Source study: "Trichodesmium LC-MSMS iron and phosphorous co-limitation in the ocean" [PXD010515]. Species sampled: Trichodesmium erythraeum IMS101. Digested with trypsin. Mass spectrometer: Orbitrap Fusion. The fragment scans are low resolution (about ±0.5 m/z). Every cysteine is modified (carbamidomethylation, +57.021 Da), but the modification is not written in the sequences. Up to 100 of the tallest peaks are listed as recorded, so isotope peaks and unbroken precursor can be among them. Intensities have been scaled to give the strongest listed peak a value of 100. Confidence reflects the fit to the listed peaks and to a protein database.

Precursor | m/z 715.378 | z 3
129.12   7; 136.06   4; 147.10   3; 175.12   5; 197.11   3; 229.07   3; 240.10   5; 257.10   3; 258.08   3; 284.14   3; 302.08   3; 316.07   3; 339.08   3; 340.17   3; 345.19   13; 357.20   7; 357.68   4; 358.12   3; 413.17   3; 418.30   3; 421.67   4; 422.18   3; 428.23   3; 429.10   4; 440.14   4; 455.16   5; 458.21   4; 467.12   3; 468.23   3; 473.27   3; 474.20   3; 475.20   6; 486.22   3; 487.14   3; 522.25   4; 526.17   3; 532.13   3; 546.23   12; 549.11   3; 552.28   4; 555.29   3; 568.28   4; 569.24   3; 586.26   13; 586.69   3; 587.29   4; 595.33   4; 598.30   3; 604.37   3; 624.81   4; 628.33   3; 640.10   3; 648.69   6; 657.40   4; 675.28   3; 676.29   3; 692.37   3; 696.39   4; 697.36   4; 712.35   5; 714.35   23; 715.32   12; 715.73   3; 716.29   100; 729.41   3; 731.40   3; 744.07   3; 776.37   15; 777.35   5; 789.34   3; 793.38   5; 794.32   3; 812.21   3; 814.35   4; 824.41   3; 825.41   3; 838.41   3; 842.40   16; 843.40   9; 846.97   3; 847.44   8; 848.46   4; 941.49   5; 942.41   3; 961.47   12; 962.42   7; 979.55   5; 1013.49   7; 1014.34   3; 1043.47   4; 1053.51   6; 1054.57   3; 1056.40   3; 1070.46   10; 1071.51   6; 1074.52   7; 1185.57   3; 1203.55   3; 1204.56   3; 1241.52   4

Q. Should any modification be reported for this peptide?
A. No, there is none to report.

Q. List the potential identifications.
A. KQDTIQQVEINATEAGSLAK (confidence 99%)

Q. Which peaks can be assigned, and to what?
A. 147.10 y1; 418.30 y4; 475.20 y5; 546.23 y6; 675.28 y7; 776.37 y8; 847.44 y9; 961.47 y10; 1074.52 y11; 1203.55 y12; 257.10 b2; 473.27 b4; 586.26 b5; 357.68 b6^2+; 842.40 b7; 421.67 b7^2+; 941.49 b8; 1070.46 b9; 458.21 y5-17; 240.10 b2-17; 455.16 b4-18; 568.28 b5-18; 824.41 b7-18; 1053.51 b9-17; 814.35 a7; 777.35 y8 isotope; 843.40 b7 isotope; 848.46 y9 isotope; 942.41 b8 isotope; 962.42 y10 isotope; 1054.57 b9-17 isotope; 1071.51 b9 isotope; 1204.56 y12 isotope

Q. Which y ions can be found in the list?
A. y1, y4, y5, y6, y7, y8, y9, y10, y11 and y12.

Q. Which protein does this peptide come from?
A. Cyanobacterial aminoacyl-tRNA synthetase CAAD domain-containing protein (Tery_4894, Q10VA5), residues 4 to 23.